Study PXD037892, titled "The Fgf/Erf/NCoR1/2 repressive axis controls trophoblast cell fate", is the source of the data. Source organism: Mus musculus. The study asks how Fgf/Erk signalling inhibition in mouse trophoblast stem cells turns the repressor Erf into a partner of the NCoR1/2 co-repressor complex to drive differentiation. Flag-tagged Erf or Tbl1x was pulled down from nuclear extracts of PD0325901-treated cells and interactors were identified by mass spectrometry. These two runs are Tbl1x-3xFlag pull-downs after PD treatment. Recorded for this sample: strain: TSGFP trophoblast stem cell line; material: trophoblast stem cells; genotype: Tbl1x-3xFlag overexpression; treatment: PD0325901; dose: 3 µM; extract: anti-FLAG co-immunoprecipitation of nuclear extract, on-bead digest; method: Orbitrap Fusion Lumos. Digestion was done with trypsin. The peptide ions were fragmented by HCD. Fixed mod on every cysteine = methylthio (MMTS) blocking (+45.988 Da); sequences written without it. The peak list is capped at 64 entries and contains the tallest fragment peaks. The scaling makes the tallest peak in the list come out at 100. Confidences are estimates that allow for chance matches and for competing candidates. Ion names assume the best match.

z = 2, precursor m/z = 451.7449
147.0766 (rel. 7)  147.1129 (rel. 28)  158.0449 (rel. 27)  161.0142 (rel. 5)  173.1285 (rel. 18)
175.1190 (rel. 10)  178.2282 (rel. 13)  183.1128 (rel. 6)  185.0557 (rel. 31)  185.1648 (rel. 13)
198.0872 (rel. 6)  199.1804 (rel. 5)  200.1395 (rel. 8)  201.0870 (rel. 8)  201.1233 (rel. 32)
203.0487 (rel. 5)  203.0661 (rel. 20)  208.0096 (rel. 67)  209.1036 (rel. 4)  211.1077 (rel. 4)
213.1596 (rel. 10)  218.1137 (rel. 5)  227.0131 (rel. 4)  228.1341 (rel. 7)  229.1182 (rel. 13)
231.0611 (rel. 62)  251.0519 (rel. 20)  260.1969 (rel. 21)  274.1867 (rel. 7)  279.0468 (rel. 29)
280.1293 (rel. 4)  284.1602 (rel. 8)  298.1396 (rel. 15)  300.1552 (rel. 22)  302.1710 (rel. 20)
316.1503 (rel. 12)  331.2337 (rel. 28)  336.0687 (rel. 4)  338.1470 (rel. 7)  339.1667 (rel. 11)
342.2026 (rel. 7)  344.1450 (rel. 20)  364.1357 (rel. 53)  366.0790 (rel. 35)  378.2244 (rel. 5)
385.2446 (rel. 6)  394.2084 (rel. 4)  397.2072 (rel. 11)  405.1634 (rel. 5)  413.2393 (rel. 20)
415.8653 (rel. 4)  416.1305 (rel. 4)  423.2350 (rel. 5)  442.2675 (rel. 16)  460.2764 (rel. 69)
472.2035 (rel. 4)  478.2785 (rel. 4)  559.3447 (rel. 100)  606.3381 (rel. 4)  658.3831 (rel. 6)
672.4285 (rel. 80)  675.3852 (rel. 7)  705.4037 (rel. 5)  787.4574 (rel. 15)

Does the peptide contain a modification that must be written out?
Yep: deamidation on N1.

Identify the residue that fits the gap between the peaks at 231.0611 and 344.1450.
The two peaks differ by 113.0839; this matches leucine or isoleucine (L/I), residue mass 113.0841.

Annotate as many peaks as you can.
y1 at 147.1129 | y2 at 260.1969 | y3 at 331.2337 | y4 at 460.2764 | y5 at 559.3447 | y6 at 672.4285 | y7 at 787.4574 | b2 at 231.0611 | b3 at 344.1450 | y4-H2O at 442.2675 | a2 at 203.0661 | a3 at 316.1503 | LV-CO internal at 185.1648 | EA internal at 201.0870 | DL-CO internal at 201.1233 | LV internal at 213.1596 | DL internal at 229.1182 | VEA internal at 300.1552 | LVE internal at 342.2026 | LVEA internal at 413.2393

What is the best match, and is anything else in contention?
N[Deamidated]DLVEALK
Probability correct: 0.99